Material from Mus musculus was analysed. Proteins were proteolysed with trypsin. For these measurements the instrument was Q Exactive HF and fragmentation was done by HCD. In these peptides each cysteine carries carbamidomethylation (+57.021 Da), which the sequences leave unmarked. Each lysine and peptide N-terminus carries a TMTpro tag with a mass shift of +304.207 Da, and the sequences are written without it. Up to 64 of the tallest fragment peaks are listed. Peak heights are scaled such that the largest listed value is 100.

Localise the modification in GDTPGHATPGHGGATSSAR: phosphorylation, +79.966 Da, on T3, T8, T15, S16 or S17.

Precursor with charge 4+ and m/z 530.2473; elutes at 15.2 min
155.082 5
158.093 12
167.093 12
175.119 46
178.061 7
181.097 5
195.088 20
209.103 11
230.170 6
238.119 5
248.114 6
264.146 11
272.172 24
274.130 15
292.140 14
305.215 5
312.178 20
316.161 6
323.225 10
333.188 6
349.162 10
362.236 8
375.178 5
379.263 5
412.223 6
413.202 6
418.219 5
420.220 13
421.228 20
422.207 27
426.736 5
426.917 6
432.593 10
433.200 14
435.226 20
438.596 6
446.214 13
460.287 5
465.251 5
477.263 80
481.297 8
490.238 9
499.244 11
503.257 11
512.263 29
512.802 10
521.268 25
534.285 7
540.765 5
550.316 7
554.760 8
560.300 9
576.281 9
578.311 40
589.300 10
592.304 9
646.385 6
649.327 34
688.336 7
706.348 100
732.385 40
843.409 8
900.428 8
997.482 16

b6++ at 435.226, b3 at 578.311 and b5 at 732.385 can be matched with the modification on T8, but not with it on T3. Putting the modification on T8 matches y9++ at 422.207, y7 at 649.327 and y8 at 706.348; putting it on T15 does not. The ion evidence from y9++ at 422.207, y7 at 649.327 and y8 at 706.348 matches a modified T8 and not a modification on S16. The modified site is T8, giving GDTPGHAT[Phospho]PGHGGATSSAR.

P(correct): 0.99
Peaks accounted for: internal PG (155.082); y1-NH3 (158.093); internal GH-CO (167.093); y1 (175.119); internal GH (195.088); internal HA (209.103); internal PGH (292.140); cleaved tag (305.215); y3-NH3 (316.161); y3 (333.188); internal PGHG (349.162); b1 (362.236); y9-H2O++ (413.202); y4 (420.220); y9++ (422.207); b6++ (435.226); b2 (477.263); y11-H2O++ (490.238); y11++ (499.244); y5-H2O (503.257); b8-H3PO4++ (512.263); y5 (521.268); y12-H3PO4++ (540.765); a3 (550.316); b3-H2O (560.300); y13-H3PO4++ (576.281); b3 (578.311); b10-H3PO4++ (589.300); y6 (592.304); y7 (649.327); y8-H2O (688.336); y8 (706.348); b5 (732.385); y9 (843.409); y10 (900.428); y11 (997.482)